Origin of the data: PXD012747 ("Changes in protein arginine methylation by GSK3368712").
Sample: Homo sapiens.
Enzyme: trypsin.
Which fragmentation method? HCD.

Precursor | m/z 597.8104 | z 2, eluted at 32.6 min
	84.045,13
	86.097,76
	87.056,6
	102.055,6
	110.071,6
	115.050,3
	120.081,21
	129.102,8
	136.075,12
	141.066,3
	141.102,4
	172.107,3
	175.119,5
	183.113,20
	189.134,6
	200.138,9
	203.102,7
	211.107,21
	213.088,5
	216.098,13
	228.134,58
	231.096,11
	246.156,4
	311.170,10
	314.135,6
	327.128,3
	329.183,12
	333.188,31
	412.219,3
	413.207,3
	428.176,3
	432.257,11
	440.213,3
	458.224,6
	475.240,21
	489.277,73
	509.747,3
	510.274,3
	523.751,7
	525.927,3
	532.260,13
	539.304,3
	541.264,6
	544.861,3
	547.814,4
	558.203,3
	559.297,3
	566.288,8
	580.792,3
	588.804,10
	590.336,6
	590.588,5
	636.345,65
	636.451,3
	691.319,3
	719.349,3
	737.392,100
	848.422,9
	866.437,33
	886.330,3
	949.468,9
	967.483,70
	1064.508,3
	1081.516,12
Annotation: 737.392 (y7), 86.097 (imm. L/I), 489.277 (y5), 967.483 (y9), 636.345 (y6), 228.134 (b2), 866.437 (y8), 333.188 (y3), 211.107 (b2-NH3), 120.081 (imm. F), 475.240 (y9-H2O²⁺), 84.045 (imm. E-H2O), 532.260 (y10-H2O²⁺), 216.098 (internal-NT), 329.183 (b3), 1081.516 (y10), 231.096 (internal-TE), 432.257 (y4), 311.170 (b3-H2O), 588.804 (precursor-H2O²⁺), 848.422 (y8-H2O), 949.468 (b9), 200.138 (a2), 203.102 (internal-TE-CO), 102.055 (imm. E), 458.224 (b4), 87.056 (imm. N), 189.134 (y1), 541.264 (y10²⁺), 213.088 (internal-TE-H2O), 246.156 (y2), 172.107 (y1-NH3), 440.213 (b4-H2O), 1064.508 (y10-NH3)
Proposed sequence: LNTETFGVSGR[Methyl]
Confidence in the match: almost certain
Backbone bonds with an ion: 10 of 10
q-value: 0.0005
Protein: Protein LSM14 homolog B (LSM14B, Q9BX40)
Position in protein: 341-351
Neutral mass: 1193.606 Da
Stretches of unproven order: none